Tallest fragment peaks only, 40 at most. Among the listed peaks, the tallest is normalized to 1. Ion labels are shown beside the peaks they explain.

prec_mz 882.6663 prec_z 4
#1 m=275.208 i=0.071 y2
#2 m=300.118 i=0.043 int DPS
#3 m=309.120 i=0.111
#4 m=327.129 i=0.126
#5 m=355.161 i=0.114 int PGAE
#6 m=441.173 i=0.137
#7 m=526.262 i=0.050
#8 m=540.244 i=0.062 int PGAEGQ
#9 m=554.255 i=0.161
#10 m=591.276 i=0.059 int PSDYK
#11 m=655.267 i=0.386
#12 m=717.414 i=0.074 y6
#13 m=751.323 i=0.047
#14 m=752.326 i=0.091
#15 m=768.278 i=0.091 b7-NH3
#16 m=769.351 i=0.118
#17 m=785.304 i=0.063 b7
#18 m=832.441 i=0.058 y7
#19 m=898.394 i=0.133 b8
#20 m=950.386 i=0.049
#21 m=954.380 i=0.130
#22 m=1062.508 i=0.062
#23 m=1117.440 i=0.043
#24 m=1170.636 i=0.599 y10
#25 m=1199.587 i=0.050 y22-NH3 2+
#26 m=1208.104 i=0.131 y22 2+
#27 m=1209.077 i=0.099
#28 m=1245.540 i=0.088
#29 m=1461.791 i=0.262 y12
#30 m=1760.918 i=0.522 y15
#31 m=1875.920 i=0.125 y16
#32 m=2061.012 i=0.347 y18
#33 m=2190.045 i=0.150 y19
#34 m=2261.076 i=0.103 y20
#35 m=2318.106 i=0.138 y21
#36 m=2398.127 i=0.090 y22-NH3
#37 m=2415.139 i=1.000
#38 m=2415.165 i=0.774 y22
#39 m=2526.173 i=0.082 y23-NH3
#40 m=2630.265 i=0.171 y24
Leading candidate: (carb)-STNPNNNISQPGAEGQDPSDYKPQLDEIAEKK (30%)
Precursor neutral mass: 3526.636 Da

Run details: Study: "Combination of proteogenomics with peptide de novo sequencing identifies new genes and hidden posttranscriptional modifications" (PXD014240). Source organism: Sordaria macrospora. Recorded for this sample: strain: R19027 (wild type); genotype: wild type; genome: PRJNA391581; material: mycelium; time: 7 days; medium: BMM liquid medium; method: trypsin digestion, pH 8. Enzyme: trypsin.